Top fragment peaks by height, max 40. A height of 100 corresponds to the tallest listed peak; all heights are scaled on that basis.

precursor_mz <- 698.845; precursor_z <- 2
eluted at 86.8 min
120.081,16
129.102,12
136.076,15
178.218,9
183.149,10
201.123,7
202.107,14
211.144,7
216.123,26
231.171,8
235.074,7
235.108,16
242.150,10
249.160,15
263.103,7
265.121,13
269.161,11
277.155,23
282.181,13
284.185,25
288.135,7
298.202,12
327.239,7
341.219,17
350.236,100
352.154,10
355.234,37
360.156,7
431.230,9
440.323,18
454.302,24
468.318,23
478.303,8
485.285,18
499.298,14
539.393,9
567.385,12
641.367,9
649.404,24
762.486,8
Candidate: DFPIAPVYAASM[Oxidation]V (90%)
PTMs: oxidation on M12
Molecular formula: C65H97N13O19S
Monoisotopic mass: 1395.6744 Da
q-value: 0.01
Protein: Acetyl-CoA acetyltransferase, mitochondrial (ACAT1, P24752)
Residues: 324-336
Organism: Homo sapiens
Neutral mass: 1395.675 Da
Interpreted peaks:
120.081 → F immonium
136.076 → Y immonium
201.123 → y2-CH4SO+
235.108 → a2+
263.103 → b2+
265.121 → y2+
352.154 → y3+
360.156 → b3+

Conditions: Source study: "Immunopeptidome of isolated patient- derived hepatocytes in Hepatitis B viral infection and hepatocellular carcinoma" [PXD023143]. Sampled organism(s): Homo sapiens. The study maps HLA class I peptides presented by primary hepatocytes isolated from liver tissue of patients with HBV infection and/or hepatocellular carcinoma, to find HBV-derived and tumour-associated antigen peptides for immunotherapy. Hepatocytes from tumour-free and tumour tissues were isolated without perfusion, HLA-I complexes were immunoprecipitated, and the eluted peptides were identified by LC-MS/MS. Experimental condition: extract: HLA-I bound peptides (immunoprecipitation). The peptides went into the measurement without being digested by a protease. Acquisition details: instrument Orbitrap Fusion Lumos, fragmentation HCD.